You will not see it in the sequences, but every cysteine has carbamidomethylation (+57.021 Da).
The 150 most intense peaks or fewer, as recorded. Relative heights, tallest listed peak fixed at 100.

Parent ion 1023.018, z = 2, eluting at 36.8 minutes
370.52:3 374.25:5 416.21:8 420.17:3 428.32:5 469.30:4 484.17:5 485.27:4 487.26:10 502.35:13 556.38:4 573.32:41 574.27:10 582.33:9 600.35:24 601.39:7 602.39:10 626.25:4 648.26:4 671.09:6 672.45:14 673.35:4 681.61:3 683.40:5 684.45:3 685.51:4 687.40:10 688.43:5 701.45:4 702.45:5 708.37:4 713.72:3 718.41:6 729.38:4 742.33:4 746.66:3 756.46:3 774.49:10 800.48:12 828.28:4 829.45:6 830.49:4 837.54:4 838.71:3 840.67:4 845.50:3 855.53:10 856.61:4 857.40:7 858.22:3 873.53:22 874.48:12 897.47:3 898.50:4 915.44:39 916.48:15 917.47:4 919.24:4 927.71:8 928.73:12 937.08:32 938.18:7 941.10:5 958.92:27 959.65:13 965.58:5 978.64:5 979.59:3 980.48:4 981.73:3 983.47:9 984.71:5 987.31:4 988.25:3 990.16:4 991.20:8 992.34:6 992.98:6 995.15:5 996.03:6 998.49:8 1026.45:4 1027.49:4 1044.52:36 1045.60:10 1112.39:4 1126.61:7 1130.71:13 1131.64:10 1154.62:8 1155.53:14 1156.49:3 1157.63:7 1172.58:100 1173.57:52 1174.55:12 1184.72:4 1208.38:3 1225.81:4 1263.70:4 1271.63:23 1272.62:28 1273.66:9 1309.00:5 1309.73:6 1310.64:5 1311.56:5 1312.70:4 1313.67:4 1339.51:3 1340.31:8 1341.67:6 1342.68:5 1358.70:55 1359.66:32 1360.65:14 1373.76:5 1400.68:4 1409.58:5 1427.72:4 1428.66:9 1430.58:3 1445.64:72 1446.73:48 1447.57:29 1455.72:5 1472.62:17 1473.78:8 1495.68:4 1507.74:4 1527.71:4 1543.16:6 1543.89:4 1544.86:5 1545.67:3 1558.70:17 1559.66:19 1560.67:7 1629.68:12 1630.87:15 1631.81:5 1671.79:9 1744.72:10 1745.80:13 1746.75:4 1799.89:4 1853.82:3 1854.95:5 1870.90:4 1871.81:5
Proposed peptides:
  TAKDALSSVQES(+27.99)QVAQQAR [good, 90%]
PTMs: formylation on S12 | Share of listed intensity explained: 66% | Cleavages seen: 17 of 18 | Protein's organism: Homo sapiens | Measured neutral mass: 2044.021 Da
Labelled peaks: y3 (374.25), b4 (416.21), b5-H2O (469.30), b5 (487.26), y4 (502.35), y5-NH3 (556.38), y5 (573.32), y5 iso1 (574.27), b6-H2O (582.33), b6 (600.35), b6 iso1 (601.39), y6 (672.45), y6 iso1 (673.35), b7 (687.40), b7 iso1 (688.43), b8-H2O (756.46), b8 (774.49), y7 (800.48), a9 (845.50), b9-H2O (855.53), b9-H2O iso1 (856.61), b9 (873.53), b9 iso1 (874.48), y8-H2O (897.47), y8-NH3 (898.50), y8 (915.44), y8 iso1 (916.48), y17(2+) (937.08), b10-H2O (983.47), y9-H2O (1026.45), y9 (1044.52), y9 iso1 (1045.60), b11 (1130.71), b11 iso1 (1131.64), y10-H2O (1154.62), y10-NH3 (1155.53), y10-NH3 iso1 (1156.49), y10 (1172.58), y10 iso1 (1173.57), y11 (1271.63), y12-NH3 (1341.67), y12-NH3 iso1 (1342.68), y12 (1358.70), y12 iso1 (1359.66), b13 (1373.76), y13-H2O (1427.72), y13-NH3 (1428.66), y13 (1445.64), y13 iso1 (1446.73), b14-NH3 (1455.72), b14 (1472.62), b14 iso1 (1473.78), b15 (1543.89), y14 (1558.70), y14 iso1 (1559.66), y15 (1629.68), y15 iso1 (1630.87), b16 (1671.79), y16 (1744.72), y16 iso1 (1745.80), b17 (1799.89), b18-NH3 (1853.82), y17-H2O (1854.95), b18 (1870.90), b18 iso1 (1871.81)

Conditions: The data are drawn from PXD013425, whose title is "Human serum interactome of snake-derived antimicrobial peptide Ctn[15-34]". Species of origin: Homo sapiens. Conditions of this sample: material: serum; extract: affinity purification. The protease here was trypsin. These are CID spectra acquired on LTQ Orbitrap Velos. Low-resolution MS/MS; allow 0.5 m/z on fragment masses.